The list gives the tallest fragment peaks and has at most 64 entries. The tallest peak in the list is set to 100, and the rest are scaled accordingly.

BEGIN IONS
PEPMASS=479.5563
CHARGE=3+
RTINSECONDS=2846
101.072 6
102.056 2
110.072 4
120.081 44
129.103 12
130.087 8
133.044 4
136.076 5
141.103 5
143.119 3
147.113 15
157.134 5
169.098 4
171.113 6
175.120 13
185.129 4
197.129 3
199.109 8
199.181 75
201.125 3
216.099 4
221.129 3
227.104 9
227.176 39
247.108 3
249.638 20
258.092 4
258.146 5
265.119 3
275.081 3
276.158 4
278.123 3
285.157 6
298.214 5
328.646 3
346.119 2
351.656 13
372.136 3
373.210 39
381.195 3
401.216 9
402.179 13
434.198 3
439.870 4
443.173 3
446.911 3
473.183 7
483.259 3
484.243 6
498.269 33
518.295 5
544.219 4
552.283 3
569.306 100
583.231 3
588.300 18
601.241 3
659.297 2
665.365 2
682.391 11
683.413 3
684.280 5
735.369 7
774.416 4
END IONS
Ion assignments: y(1)+ 147.113, y(2)+ 276.158, y(3)+ 373.210, y(5)+ 588.300, y(6)+ 735.369, b(2)+ 199.109, b(4)+ 473.183, b(5)+ 544.219, b(6)+ 601.241, y(1)-H2O+ 129.103, y(1)-NH3+ 130.087, y(2)-H2O+ 258.146, y(4)-H2O+ 483.259, y(4)-NH3+ 484.243, y(12)-H2O++ 659.297, b(6)-H2O+ 583.231, b(7)-H2O+ 684.280, a(2)+ 171.113, internal C[Carbamidomethyl]NA 346.119, internal PC[Carbamidomethyl]N 372.136, internal PC[Carbamidomethyl]NA 443.173, imm Q 101.072, imm E 102.056, imm F 120.081, imm C(cam) 133.044
Sequence: TPC[Carbamidomethyl]NAGTFSQPEK, probability 0.99
Calculated mass: 1435.6402 Da | Share of listed intensity explained: 33% | Cleavages seen: 9 of 12 | Source protein: Mitotic checkpoint protein BUB3 (BUB3, O43684) | Protein positions: 127-139 | Organism: Homo sapiens | Residues the ladder does not order: T1-P2, C3-N4, S9-Q10

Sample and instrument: This one is from Homo sapiens. Sample details: material: colorectal tissue, microdissected cells (FFPE); clinical group: adenoma. Enzyme used for proteolysis: trypsin. Fragmentation by HCD.